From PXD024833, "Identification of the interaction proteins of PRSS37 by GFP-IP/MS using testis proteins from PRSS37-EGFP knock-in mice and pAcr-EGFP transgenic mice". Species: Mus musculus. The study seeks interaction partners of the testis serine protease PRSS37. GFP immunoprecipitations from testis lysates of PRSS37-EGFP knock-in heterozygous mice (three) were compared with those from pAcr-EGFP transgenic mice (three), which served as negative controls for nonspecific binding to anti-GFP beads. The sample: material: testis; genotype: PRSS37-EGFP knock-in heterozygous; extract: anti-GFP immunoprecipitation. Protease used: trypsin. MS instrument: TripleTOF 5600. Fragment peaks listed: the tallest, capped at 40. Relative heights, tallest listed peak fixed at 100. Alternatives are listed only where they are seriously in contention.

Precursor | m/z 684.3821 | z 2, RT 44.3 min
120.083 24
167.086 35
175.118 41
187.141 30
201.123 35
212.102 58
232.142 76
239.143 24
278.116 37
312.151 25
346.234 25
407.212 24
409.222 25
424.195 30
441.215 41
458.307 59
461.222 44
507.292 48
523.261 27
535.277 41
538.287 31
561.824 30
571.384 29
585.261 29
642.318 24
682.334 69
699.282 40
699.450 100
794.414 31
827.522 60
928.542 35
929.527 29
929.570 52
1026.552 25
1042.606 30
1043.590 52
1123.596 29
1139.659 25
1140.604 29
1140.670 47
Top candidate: DIPNTQQIIIGR
Posterior probability: 0.99
Monoisotopic mass: 1366.7569 Da | Mass error: -5.3 ppm | Share of listed intensity explained: 35% | Stretches of unproven order: D1-I2
Ion assignments:
120.083 24 n/a
167.086 35 n/a
175.118 41 y1
187.141 30 n/a
201.123 35 a2
212.102 58 n/a
232.142 76 y2
239.143 24 n/a
278.116 37 n/a
312.151 25 n/a
346.234 25 n/a
407.212 24 n/a
409.222 25 n/a
424.195 30 n/a
441.215 41 n/a
458.307 59 y4
461.222 44 n/a
507.292 48 n/a
523.261 27 b5-H2O
535.277 41 n/a
538.287 31 n/a
561.824 30 y10-NH3^2
571.384 29 y5
585.261 29 n/a
642.318 24 n/a
682.334 69 n/a
699.282 40 n/a
699.450 100 y6
794.414 31 n/a
827.522 60 y7
928.542 35 y8
929.527 29 n/a
929.570 52 n/a
1026.552 25 n/a
1042.606 30 y9
1043.590 52 n/a
1123.596 29 n/a
1139.659 25 y10
1140.604 29 n/a
1140.670 47 n/a